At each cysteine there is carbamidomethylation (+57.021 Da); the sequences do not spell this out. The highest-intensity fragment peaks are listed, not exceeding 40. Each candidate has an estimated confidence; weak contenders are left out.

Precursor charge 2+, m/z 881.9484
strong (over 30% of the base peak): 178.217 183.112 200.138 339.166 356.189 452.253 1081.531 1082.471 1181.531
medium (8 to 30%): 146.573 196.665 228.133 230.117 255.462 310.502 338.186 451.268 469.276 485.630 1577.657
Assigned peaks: y9 at 1082.471 | y10 at 1181.531 | b2 at 228.133 | b3 at 356.189 | b4 at 469.276 | b3-H2O at 338.186 | b3-NH3 at 339.166 | b4-H2O at 451.268 | b4-NH3 at 452.253 | a2 at 200.138
Likeliest peptide: QVQLLVSNQDVDNYK
Estimated confidence: fairly high, 90%
Formula: C76H123N21O27
Intensity explained: 63%
Protein's organism: Homo sapiens

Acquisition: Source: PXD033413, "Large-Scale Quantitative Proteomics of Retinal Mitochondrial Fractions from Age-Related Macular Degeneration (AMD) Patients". Sampled organism(s): Homo sapiens. Sample conditions: material: retinal pigment epithelium, organelle-enriched fraction; clinical group: early AMD (Minnesota Grading System stage 2). The peptides result from digestion with trypsin. MS instrument: Orbitrap Fusion Lumos.